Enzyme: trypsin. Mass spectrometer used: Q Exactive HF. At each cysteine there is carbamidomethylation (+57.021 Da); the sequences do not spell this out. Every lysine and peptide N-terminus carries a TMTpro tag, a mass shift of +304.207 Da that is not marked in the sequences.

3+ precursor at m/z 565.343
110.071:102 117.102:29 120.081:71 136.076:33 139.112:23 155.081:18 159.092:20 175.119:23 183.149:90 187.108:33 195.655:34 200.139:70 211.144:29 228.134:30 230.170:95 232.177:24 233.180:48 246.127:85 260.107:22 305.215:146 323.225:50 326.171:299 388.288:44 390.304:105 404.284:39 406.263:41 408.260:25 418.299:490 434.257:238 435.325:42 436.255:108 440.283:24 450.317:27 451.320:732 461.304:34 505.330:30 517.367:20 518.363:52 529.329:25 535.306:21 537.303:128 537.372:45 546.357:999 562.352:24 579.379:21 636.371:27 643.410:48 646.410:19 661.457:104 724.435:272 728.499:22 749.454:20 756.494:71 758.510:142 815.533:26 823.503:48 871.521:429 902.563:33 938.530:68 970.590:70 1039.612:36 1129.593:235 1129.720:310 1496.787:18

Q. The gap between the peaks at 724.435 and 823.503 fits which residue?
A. The gap is 99.068, which matches valine (V), residue mass 99.068.

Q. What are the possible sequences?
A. IQPLDVCIK
Estimated probability: 0.99

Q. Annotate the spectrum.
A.
m/z 451.320: y1+
m/z 724.435: y3+
m/z 823.503: y4+
m/z 938.530: y5+
m/z 418.299: b1+
m/z 546.357: b2+
m/z 643.410: b3+
m/z 756.494: b4+
m/z 871.521: b5+
m/z 970.590: b6+
m/z 529.329: b2-NH3+
m/z 390.304: a1+
m/z 518.363: a2+
m/z 728.499: a4+
m/z 183.149: internal PL-CO
m/z 211.144: internal PL
m/z 260.107: internal VC
m/z 326.171: internal PLD
m/z 305.215: intact tag

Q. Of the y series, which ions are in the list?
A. y1, y3, y4 and y5.

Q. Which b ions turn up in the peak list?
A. b1, b2, b3, b4, b5 and b6.

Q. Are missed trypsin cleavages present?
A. No missed cleavages.